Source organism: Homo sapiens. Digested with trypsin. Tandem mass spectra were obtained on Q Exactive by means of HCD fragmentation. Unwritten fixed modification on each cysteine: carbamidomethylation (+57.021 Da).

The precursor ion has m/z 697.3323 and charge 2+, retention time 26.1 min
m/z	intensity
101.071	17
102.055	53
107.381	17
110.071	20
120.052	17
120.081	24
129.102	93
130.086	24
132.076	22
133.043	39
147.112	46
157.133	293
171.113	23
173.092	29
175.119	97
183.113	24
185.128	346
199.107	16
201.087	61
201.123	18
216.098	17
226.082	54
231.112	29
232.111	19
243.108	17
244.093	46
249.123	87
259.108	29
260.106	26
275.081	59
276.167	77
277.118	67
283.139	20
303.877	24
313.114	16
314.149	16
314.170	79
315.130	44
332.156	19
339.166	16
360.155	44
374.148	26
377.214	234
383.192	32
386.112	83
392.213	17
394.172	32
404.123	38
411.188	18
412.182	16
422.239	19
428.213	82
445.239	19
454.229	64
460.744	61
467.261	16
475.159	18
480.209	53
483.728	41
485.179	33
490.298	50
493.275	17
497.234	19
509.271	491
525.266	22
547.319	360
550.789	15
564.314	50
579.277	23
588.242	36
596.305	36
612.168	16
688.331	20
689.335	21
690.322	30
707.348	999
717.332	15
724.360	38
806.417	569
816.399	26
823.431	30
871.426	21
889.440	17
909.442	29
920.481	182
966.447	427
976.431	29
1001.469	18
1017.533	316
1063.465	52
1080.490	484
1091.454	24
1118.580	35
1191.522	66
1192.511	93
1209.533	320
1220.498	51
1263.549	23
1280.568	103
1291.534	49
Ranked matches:
1. LAENCVCGLTTR (firm, 99%)
Molecular formula: C55H96N18O20S2
Calculated monoisotopic mass: 1392.6490 Da
Error: +0.8 ppm
Matched intensity: 68%
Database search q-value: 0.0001
Protein match: Perilipin-5 (PLIN5, Q00G26)
Protein positions: 59-70
Protein's organism: Homo sapiens
Observed mass: 1392.650 Da
Order not fixed by the main ion series: none
Matched peaks: imm(E) at 102.06; imm(C(cam)) at 133.04; a2 at 157.13; int GL at 171.11; int AE-CO at 173.09; y1 at 175.12; b2 at 185.13; int AE at 201.09; int EN-CO at 216.10; int EN-H2O at 226.08; int CV-CO at 232.11; int EN at 244.09; int CV at 260.11; int NC at 275.08; y2 at 276.17; b3 at 314.17; int AEN at 315.13; int NCV at 374.15; y3 at 377.21; int ENC-H2O at 386.11; int ENC at 404.12; b4-NH3 at 411.19; b4 at 428.21; int AENC at 475.16; y8^2 at 483.73; y4 at 490.30; y5 at 547.32; b5 at 588.24; parent-H2O^2 at 688.33; y6-H2O at 689.34; y6-NH3 at 690.32; y6 at 707.35; y7 at 806.42; y8 at 966.45; y9-NH3 at 1063.47; y9 at 1080.49; y10-H2O at 1191.52; y10-NH3 at 1192.51; y10 at 1209.53; y11-NH3 at 1263.55; y11 at 1280.57